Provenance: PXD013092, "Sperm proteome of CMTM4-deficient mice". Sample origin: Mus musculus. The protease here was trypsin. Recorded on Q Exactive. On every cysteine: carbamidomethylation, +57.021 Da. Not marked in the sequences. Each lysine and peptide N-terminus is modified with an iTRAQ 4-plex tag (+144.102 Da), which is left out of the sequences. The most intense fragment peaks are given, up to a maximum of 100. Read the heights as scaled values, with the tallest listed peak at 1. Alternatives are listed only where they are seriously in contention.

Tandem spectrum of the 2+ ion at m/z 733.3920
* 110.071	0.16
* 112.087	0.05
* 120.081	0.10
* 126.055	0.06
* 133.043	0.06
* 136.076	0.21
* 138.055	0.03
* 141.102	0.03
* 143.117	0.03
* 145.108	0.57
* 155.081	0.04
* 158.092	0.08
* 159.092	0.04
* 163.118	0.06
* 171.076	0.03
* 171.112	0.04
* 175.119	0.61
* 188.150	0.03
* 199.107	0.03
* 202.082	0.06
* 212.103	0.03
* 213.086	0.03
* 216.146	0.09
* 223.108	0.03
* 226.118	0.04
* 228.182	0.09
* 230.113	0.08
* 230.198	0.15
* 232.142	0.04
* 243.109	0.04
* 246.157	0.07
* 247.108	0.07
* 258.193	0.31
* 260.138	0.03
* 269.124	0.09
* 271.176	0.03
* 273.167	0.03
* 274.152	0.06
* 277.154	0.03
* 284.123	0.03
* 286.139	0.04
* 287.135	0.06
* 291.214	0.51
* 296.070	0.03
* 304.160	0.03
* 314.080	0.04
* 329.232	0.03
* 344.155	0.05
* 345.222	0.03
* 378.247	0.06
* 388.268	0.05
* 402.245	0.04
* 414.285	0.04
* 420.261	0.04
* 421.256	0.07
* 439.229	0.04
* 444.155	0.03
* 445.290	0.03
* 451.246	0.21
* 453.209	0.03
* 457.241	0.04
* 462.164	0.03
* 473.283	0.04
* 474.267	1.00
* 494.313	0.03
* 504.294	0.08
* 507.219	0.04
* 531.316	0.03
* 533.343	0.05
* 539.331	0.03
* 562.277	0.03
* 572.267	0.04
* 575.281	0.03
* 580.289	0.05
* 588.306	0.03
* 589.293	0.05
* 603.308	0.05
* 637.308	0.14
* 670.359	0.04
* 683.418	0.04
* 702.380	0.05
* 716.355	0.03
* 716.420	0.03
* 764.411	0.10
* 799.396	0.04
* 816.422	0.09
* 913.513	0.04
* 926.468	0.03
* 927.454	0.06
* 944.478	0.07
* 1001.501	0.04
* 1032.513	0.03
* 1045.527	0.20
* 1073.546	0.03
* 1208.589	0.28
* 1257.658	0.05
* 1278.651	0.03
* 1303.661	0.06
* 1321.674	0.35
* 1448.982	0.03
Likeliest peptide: LYTQNIDGLER
Probability correct: 99%
Mods: only the fixed ones | Chemical formula: C61[13C]3H104N17[15N]O21 | Theoretical neutral mass: 1464.7694 Da | Intensity explained: 54% | Bonds covered: 9 of 10 | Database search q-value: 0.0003 | Source protein: NAD-dependent protein deacetylase sirtuin-3 (Sirt3, Q8R104) | Protein positions: 160-170 | Organism: Mus musculus
What each peak is: y1 175.119 | y2 304.160 | y4 474.267 | y5 589.293 | y6 702.380 | y7 816.422 | y8 944.478 | y9 1045.527 | y10 1208.589 | b1 258.193 | b2 421.256 | b5 764.411 | y1-17 158.092 | y2-17 287.135 | y4-17 457.241 | y5-17 572.267 | y7-17 799.396 | y8-18 926.468 | y8-17 927.454 | b3-18 504.294 | b8-17 1032.513 | a1 230.198 | a3 494.313 | int GL-28 143.117 | int GL 171.112 | int TQ-18 212.103 | int TQ 230.113 | int QN 243.109 | int IDG 286.139 | int TQN 344.155 | int YTQN 507.219 | imm(R-17) 112.087 | imm(Y) 136.076 | tag ion 145.108